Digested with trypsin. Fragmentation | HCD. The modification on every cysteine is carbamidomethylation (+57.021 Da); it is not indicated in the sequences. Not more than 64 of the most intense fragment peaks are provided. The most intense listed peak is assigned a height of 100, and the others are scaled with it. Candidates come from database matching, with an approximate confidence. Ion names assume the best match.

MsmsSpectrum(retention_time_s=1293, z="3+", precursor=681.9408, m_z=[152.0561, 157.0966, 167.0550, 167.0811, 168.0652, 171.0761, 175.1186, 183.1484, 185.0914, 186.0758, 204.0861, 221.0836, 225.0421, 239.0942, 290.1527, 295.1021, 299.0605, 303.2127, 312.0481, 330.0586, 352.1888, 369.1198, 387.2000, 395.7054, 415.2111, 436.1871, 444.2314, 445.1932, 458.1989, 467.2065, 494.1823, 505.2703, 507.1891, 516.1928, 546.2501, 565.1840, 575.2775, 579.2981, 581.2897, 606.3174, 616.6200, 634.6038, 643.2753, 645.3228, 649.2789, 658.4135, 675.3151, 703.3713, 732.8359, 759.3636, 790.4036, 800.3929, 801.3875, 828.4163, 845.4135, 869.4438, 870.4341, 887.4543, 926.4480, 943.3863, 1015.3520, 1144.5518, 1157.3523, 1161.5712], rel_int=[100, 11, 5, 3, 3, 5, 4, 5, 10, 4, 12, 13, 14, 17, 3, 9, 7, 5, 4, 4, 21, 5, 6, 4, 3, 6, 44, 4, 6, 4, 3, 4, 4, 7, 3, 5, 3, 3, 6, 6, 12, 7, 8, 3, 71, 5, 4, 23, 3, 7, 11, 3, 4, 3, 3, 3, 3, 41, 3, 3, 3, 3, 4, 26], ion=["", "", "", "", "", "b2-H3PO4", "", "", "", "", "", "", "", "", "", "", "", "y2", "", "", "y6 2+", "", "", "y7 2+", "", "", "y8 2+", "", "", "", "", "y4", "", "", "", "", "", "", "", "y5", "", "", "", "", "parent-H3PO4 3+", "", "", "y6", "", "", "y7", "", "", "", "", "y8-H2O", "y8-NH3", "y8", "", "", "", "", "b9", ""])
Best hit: TS[Phospho]SKES[Phospho]S[Phospho]PIPSPTSDRK [0.35]; or T[Phospho]SSKES[Phospho]S[Phospho]PIPSPTSDRK [0.20]; or TS[Phospho]S[Phospho]KESS[Phospho]PIPSPTSDRK [0.10]; or T[Phospho]SS[Phospho]KESS[Phospho]PIPSPTSDRK [0.10]; or another sequence or form [0.25]
Neutral mass: 2042.801 Da